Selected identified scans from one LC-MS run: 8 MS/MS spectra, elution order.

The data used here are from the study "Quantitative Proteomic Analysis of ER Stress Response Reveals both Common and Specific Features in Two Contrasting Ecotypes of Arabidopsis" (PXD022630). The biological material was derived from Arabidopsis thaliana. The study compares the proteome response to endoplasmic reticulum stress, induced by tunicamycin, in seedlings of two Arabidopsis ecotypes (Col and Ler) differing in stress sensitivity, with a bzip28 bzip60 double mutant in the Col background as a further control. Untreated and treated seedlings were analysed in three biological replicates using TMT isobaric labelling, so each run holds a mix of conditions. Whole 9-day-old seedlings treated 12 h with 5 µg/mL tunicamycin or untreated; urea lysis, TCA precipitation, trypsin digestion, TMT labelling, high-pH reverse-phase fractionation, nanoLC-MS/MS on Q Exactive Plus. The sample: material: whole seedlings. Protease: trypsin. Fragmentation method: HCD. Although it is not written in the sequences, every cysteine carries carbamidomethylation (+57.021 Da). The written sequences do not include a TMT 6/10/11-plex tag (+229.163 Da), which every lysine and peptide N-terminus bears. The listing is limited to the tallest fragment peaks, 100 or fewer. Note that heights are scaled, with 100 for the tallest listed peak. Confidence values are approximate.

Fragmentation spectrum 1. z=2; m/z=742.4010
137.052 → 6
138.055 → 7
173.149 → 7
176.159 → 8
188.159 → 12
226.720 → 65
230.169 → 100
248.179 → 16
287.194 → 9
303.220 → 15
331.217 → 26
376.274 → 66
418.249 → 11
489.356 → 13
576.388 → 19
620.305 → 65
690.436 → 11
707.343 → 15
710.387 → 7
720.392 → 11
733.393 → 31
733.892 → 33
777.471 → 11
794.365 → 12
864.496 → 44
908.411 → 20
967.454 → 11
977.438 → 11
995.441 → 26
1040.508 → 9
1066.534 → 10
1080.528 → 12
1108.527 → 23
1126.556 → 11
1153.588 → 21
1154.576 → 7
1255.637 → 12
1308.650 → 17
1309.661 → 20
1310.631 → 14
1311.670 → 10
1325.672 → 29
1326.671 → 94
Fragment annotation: cleaved tag = 230.169; a1 = 303.220; b1 = 331.217; y1 = 376.274; b2 = 418.249; y2 = 489.356; y3 = 576.388; b4 = 620.305; y4 = 690.436; b5 = 707.343; precursor-H2O++ = 733.393; precursor-NH3++ = 733.892; y5 = 777.471; b6 = 794.365; y6 = 864.496; b7 = 908.411; a8 = 967.454; b8-H2O = 977.438; b8 = 995.441; a9 = 1080.528; b9 = 1108.527; y9 = 1153.588; y9 M+1 = 1154.576
Match: TSSDSSNSIK, 0.99
Backbone bonds with an ion: 8 of 9
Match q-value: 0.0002

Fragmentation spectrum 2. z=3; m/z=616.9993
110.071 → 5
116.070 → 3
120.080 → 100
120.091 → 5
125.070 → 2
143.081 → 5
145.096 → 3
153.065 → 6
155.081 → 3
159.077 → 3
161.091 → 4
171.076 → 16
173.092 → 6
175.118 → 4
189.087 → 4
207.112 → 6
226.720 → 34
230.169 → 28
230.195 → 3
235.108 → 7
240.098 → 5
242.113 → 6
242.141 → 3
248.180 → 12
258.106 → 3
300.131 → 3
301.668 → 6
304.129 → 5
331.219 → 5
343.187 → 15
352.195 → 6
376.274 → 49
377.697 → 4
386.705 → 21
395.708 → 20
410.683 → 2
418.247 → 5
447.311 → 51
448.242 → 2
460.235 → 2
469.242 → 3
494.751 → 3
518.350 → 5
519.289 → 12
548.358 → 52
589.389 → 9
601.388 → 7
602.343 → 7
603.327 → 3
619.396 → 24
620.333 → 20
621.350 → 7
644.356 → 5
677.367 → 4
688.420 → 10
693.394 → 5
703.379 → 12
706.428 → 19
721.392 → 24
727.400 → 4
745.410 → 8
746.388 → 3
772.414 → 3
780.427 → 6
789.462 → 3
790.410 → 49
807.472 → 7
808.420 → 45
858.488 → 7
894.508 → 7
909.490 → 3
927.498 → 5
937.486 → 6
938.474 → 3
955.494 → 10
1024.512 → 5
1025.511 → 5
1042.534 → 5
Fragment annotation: Imm-F = 120.080; internal-AT-CO = 145.096; internal-AT-H2O = 155.081; internal-SA = 159.077; internal-ST-CO = 161.091; internal-ST-H2O = 171.076; internal-AT = 173.092; internal-ST = 189.087; internal-SF-CO = 207.112; cleaved tag = 230.169; internal-SF = 235.108; b1 = 331.219; y1 = 376.274; b2 = 418.247; y2 = 447.311; b3 = 519.289; y3 = 548.358; y4-H2O = 601.388; y4 = 619.396; b4 = 620.333; y5-H2O = 688.420; a5 = 693.394; b5-H2O = 703.379; y5 = 706.428; b5 = 721.392; a6 = 780.427; y6-H2O = 789.462; b6-H2O = 790.410; y6 = 807.472; b6 = 808.420; y7 = 894.508; a7 = 927.498; b7-H2O = 937.486; b7-H2O M+1 = 938.474; b7 = 955.494; b8-H2O = 1024.512; b8-H2O M+1 = 1025.511; b8 = 1042.534
Match: TSTTTSFSTSATAK, 0.99
Backbone bonds with an ion: 13 of 13
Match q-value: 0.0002

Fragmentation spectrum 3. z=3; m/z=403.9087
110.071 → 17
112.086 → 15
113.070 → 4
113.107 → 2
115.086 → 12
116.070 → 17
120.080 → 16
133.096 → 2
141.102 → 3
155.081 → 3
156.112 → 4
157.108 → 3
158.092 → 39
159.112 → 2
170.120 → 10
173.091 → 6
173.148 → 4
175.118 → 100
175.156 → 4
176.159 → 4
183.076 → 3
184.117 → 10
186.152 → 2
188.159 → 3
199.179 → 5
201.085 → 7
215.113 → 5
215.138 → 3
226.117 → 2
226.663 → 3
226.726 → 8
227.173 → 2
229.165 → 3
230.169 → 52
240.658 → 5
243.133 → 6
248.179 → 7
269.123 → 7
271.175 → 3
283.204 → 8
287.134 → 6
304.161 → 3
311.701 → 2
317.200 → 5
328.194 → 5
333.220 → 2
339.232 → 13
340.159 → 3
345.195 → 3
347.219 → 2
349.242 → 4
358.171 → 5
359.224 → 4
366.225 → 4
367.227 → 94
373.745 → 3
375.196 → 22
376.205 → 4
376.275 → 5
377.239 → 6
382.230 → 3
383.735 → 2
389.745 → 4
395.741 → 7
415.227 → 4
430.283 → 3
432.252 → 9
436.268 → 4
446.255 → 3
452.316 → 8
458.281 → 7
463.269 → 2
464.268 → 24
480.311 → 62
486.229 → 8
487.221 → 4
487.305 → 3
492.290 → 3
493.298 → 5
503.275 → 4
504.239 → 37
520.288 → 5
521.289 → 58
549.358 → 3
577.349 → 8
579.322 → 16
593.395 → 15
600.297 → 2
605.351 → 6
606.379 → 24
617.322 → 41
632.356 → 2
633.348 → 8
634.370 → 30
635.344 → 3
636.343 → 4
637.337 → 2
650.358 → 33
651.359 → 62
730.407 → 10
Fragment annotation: Imm-H = 110.071; Imm-R-NH3 = 112.086; y1-H2O = 157.108; y1-NH3 = 158.092; internal-EA-CO = 173.091; y1 = 175.118; internal-EA-H2O = 183.076; b1++ = 184.117; internal-LL-CO = 199.179; internal-EA = 201.085; internal-LE-CO = 215.138; internal-LL = 227.173; cleaved tag = 230.169; b2++ = 240.658; internal-LE = 243.133; y2-NH3 = 287.134; y2 = 304.161; a1 = 339.232; y3-NH3 = 358.171; b1 = 367.227; y3 = 375.196; y3 M+1 = 376.205; a2 = 452.316; b2 = 480.311; y4-H2O = 486.229; y4 = 504.239; b3 = 593.395; y5-NH3 = 600.297; precursor++ = 605.351; y5 = 617.322; y6 = 730.407
Match: HLLLEAER, 0.99
Backbone bonds with an ion: 7 of 7
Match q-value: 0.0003

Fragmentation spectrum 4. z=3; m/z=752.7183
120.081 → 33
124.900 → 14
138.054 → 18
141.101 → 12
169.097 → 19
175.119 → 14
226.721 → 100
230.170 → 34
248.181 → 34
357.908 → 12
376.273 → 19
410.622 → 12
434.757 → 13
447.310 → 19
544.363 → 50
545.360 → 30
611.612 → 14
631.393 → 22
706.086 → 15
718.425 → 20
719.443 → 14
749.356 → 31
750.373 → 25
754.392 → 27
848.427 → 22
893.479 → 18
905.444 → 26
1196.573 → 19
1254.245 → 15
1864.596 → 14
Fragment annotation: Imm-F = 120.081; internal-PA-CO = 141.101; internal-PA = 169.097; cleaved tag = 230.170; y1 = 376.273; y2 = 447.310; y3 = 544.363; y3 M+1 = 545.360; y4 = 631.393; y5 = 718.425; b6 = 749.356; y14++ = 754.392; b7 = 848.427; b8 = 905.444; b11 = 1196.573
Match: NSSSSGVGFGSPASSSSPAK, 0.90
Backbone bonds with an ion: 9 of 19
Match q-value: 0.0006

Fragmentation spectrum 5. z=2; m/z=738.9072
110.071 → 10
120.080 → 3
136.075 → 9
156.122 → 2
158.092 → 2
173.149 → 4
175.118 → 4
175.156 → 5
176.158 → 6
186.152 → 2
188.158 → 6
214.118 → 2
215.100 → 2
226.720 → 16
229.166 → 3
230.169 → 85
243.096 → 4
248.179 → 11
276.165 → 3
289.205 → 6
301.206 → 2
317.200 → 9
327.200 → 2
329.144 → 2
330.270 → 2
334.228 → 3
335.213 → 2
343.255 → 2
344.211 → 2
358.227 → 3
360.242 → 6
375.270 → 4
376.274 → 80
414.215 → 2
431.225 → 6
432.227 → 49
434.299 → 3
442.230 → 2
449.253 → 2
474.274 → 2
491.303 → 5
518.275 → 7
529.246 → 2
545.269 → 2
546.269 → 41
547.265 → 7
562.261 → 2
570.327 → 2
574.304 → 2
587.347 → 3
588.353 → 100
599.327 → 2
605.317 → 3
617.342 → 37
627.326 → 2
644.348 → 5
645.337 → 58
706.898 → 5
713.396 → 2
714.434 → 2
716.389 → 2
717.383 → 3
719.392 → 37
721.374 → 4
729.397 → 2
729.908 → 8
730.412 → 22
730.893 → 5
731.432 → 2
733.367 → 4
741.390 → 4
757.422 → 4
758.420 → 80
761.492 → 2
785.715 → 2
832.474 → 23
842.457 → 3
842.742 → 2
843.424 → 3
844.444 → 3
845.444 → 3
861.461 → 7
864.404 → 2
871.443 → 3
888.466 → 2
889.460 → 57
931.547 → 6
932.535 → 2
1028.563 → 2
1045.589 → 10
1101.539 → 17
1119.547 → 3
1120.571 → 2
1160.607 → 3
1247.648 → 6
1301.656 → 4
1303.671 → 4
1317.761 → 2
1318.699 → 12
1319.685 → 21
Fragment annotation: internal-NV = 214.118; cleaved tag = 230.169; a1 = 289.205; b1 = 317.200; internal-NVL = 327.200; internal-DNV = 329.144; y1 = 376.274; b2-H2O = 414.215; b2 = 432.227; internal-DNVL = 442.230; y2-NH3 = 474.274; y2 = 491.303; a3 = 518.275; b3-NH3 = 529.246; b3 = 546.269; b3 M+1 = 547.265; y3 = 588.353; a4 = 617.342; b4-H2O = 627.326; b4 = 645.337; y4 = 719.392; precursor-H2O++ = 729.908; b5-NH3 = 741.390; b5 = 758.420; y5 = 832.474; a6 = 861.461; b6-H2O = 871.443; b6 = 889.460; y6 = 931.547; y7-NH3 = 1028.563; y7 = 1045.589; b8 = 1101.539; y8 = 1160.607
Match: SDNVLMPDK, 0.99
Backbone bonds with an ion: 8 of 8
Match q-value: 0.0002

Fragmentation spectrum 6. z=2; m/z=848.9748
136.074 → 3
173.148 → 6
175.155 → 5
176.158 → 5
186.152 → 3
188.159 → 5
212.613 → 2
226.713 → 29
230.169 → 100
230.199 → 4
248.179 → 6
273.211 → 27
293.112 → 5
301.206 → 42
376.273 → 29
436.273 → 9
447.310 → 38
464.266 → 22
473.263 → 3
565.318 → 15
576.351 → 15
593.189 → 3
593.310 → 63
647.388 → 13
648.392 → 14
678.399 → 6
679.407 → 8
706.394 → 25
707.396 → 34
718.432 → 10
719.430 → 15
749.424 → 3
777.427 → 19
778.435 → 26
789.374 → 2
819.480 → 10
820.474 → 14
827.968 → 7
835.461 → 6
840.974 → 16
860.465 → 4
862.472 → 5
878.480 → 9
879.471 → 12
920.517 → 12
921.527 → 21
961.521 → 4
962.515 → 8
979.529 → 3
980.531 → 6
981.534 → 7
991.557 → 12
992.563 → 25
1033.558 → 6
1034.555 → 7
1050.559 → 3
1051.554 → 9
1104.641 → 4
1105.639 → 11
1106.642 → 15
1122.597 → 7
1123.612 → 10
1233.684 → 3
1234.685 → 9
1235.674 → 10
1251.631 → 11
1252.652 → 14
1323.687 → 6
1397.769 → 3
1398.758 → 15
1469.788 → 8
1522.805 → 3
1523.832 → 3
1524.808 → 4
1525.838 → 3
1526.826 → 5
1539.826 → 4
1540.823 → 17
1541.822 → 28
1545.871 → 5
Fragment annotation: Imm-Y = 136.074; cleaved tag = 230.169; a1 = 273.211; b1 = 301.206; y1 = 376.273; a2 = 436.273; y2 = 447.310; b2 = 464.266; a3 = 565.318; y3 = 576.351; b3 = 593.310; y4 = 647.388; a4 = 678.399; b4 = 706.394; y5 = 718.432; b5 = 777.427; y6 = 819.480; b6-H2O = 860.465; b6 = 878.480; y7 = 920.517; b7-H2O = 961.521; b7 = 979.529; y8 = 991.557; b8 = 1050.559; y9 = 1104.641; y10 = 1233.684
Match: AYEIATTAAEAK, 0.99
Backbone bonds with an ion: 11 of 11
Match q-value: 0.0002

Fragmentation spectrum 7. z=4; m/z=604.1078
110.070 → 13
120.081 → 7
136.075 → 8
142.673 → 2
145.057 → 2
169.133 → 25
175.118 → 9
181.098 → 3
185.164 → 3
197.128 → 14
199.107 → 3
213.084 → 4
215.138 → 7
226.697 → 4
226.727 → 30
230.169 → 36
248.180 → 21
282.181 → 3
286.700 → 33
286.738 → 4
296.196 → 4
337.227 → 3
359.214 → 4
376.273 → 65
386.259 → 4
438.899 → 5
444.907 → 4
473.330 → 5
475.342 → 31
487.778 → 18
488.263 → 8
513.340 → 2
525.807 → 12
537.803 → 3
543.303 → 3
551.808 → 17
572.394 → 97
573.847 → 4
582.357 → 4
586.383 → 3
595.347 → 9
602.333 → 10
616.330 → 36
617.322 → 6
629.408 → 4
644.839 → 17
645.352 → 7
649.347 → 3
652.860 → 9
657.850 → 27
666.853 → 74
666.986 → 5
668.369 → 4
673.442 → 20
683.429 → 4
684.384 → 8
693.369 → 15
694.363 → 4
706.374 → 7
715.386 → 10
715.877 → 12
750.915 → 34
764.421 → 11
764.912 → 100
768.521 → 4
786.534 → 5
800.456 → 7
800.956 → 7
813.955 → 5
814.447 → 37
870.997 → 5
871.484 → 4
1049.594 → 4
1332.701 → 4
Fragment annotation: internal-PV-CO = 169.133; internal-TP-H2O = 181.098; internal-PV = 197.128; internal-TP = 199.107; internal-LT = 215.138; cleaved tag = 230.169; y3++ = 286.700; internal-PVV = 296.196; y4++ = 337.227; b1 = 359.214; y1 = 376.273; y2 = 475.342; b4++ = 487.778; b5-NH3++ = 543.303; b5++ = 551.808; y3 = 572.394; b6++ = 616.330; b7-H2O++ = 657.850; b7++ = 666.853; y4 = 673.442; b8-H2O++ = 706.374; b8++ = 715.386; b8++ M+1 = 715.877; b9++ = 764.912; y5-H2O = 768.521; y5 = 786.534; b10++ = 814.447; b11++ = 870.997; b11++ M+1 = 871.484; b7 = 1332.701
Match: EEEKQETPVVLTPVK, 0.99
Backbone bonds with an ion: 12 of 14
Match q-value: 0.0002

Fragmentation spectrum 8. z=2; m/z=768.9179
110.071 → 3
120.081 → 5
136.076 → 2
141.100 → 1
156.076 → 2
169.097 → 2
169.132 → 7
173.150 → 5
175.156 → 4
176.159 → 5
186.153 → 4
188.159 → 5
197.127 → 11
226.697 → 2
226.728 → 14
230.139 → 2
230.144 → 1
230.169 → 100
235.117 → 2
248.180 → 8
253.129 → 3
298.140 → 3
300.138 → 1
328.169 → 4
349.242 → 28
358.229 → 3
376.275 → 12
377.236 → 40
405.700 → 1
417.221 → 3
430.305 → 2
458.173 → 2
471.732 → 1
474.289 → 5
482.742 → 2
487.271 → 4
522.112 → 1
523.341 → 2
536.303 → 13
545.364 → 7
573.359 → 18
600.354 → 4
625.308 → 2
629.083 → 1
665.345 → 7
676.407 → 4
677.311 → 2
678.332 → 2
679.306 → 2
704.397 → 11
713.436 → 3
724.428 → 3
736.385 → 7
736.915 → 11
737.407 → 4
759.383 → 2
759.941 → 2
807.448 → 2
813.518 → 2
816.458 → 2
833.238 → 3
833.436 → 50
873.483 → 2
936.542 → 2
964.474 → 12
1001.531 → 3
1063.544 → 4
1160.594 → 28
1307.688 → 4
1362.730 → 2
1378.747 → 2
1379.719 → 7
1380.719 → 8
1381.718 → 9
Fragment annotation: Imm-F = 120.081; internal-PA-CO = 141.100; internal-PA = 169.097; internal-PV-CO = 169.132; internal-PV = 197.127; cleaved tag = 230.169; internal-PAE = 298.140; internal-MPA = 300.138; internal-PVM = 328.169; a1 = 349.242; y1 = 376.275; b1 = 377.236; y5++ = 417.221; internal-PAEC = 458.173; b2 = 474.289; y6++ = 482.742; y2 = 536.303; a3 = 545.364; b3 = 573.359; internal-PVMPAE = 625.308; y3 = 665.345; a4 = 676.407; b4 = 704.397; y4 = 736.385; y5 = 833.436; y6 = 964.474; b7 = 1001.531; y7 = 1063.544; y8 = 1160.594
Match: FPVMPAECK, 0.99
Backbone bonds with an ion: 8 of 8
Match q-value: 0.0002